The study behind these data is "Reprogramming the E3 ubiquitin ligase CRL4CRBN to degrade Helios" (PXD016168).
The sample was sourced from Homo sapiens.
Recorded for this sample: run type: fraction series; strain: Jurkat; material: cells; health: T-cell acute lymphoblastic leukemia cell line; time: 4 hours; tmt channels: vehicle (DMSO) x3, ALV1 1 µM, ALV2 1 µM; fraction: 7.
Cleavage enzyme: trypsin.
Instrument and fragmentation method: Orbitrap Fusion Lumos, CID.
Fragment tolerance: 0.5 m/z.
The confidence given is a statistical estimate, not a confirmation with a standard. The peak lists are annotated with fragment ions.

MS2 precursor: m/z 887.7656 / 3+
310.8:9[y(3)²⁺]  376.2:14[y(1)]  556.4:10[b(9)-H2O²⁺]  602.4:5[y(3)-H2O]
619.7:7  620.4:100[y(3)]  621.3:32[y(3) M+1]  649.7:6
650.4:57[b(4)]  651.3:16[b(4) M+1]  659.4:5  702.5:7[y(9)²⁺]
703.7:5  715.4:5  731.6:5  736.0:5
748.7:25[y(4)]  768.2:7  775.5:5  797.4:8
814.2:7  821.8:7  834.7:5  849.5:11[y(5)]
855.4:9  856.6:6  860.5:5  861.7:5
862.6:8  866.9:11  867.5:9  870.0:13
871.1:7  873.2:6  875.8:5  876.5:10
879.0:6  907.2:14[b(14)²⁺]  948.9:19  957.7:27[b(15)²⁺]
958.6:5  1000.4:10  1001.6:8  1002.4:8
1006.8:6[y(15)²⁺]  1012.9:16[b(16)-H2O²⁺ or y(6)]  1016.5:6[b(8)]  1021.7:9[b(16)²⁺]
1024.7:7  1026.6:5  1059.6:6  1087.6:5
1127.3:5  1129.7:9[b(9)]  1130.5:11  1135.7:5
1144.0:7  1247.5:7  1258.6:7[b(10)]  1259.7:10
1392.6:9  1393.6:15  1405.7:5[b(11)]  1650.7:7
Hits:
* [TMT6plex]-SGFEPPGDIEFEDYTQPM[Oxidation]K[TMT6plex]	high, 99%
Mods: a TMT 6/10/11-plex tag on the N-terminus, oxidation on M18 and a TMT 6/10/11-plex tag on K19 | Molecular formula: C114[13C]8H179N23[15N]2O39S | Precursor error: +1.0 ppm | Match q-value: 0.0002 | Organism: Homo sapiens | Measured neutral mass: 2660.275 Da